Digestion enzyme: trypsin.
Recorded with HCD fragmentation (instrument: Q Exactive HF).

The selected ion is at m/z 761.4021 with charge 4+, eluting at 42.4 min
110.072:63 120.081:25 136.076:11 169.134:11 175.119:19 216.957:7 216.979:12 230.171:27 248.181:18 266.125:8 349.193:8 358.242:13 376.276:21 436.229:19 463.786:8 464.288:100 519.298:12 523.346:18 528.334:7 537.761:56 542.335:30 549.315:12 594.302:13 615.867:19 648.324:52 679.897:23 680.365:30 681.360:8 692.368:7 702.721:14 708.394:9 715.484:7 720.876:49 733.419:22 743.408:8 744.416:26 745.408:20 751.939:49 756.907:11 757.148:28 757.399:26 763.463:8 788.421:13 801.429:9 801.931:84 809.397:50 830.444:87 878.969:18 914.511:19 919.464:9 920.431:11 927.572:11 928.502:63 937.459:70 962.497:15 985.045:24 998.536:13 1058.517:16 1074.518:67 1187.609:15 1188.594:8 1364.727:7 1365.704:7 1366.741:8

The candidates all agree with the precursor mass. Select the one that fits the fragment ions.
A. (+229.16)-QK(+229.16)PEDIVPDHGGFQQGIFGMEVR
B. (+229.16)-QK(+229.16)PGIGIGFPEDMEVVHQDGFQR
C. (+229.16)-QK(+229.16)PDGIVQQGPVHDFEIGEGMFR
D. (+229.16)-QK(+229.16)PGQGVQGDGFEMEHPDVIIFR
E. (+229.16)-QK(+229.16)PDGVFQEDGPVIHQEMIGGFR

E.

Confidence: almost certain
Fragment ions: 110.07 = imm(H) | 120.08 = imm(F) | 175.12 = y1 | 230.17 = tag ion | 266.13 = internal HQ | 358.24 = b2^2+ | 436.23 = y4 | 464.29 = b4^2+ | 537.76 = y9^2+ | 542.34 = b6^2+ | 549.32 = y5 | 594.30 = y10^2+ | 615.87 = b7^2+ | 679.90 = b8^2+ | 680.37 = y6 | 692.37 = y12^2+ | 702.72 = b15^3+ | 715.48 = b2 | 720.88 = y13^2+ | 744.42 = b9^2+ | 745.41 = b16^3+ | 756.91 = precursor-H2O^4+ | 757.15 = precursor-NH3^4+ | 757.40 = precursor-NH3^4+ iso1 | 788.42 = b17^3+ | 801.93 = b10^2+ | 809.40 = y7 | 830.44 = b11^2+ | 878.97 = b12^2+ | 920.43 = y8-NH3 | 927.57 = b4 | 928.50 = b13^2+ | 937.46 = y8 | 985.05 = b14^2+ | 1058.52 = y19^2+ | 1074.52 = y9 | 1187.61 = y10 | 1365.70 = y12-H2O